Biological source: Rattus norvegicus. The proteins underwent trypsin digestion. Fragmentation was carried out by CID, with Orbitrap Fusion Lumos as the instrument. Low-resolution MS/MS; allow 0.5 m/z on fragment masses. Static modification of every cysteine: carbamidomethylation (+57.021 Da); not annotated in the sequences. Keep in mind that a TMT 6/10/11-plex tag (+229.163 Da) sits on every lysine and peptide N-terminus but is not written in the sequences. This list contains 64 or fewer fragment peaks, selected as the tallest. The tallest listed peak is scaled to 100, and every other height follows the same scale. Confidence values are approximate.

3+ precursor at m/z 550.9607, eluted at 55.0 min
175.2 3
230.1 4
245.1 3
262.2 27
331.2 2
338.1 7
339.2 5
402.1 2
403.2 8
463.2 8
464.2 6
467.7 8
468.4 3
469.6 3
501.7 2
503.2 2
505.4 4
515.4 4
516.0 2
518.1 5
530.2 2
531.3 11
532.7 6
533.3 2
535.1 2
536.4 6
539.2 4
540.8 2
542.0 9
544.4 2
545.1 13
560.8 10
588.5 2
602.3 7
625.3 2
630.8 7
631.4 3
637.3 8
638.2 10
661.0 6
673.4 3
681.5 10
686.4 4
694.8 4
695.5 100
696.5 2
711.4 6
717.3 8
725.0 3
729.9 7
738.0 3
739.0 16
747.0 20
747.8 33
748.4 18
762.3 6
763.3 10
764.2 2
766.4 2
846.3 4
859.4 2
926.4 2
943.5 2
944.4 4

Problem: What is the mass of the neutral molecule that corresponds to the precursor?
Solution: Multiplying (m/z − 1.00728) by 3 gives a neutral mass of 1649.860 Da.

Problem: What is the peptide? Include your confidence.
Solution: {"TAEGEEKGESR": 0.99}

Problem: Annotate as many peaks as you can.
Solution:
175.2: y1
245.1: y2-NH3
262.2: y2
331.2: b1
402.1: b2
403.2: y5++
503.2: a3
531.3: b3
545.1: prec-H2O+++
560.8: y8++
602.3: b7++
661.0: y10++
695.5: b9++
717.3: b5
739.0: b10++
846.3: b6